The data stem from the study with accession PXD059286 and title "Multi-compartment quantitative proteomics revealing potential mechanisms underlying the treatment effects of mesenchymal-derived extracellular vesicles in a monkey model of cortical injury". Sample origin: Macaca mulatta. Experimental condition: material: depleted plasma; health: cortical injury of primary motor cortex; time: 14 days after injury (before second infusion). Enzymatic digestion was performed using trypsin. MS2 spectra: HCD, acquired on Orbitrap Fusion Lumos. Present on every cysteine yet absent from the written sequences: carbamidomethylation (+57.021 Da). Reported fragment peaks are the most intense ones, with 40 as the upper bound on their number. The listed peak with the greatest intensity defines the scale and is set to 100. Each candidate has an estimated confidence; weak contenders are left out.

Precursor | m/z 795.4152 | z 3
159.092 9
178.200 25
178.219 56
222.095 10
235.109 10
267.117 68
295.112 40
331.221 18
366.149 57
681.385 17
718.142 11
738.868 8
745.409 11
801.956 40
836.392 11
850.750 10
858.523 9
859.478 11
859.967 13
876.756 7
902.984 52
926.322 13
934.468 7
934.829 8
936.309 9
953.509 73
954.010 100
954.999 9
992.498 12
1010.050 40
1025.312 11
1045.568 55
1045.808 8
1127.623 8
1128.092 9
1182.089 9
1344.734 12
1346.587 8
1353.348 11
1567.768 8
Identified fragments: 235.109 (internal-YA), 267.117 (a2), 295.112 (b2), 331.221 (y2), 366.149 (b3), 681.385 (y12++), 745.409 (y13++), 801.956 (y14++), 902.984 (y16++), 953.509 (y17++), 954.010 (y17++ iso1), 1010.050 (y18++), 1045.568 (y19++), 1344.734 (y12-NH3)
Possible sequences:
#1 MYALTSDLQPLLLSTFSGDRR, probability 90%
Calculated mass: 2383.2206 Da; Explained intensity: 66%; Source protein: Phosphatidylinositol-glycan-specific phospholipase D (EGK_21153, G8F1B1); Stretches of unproven order: M1-Y2, S6-D7, P10-D19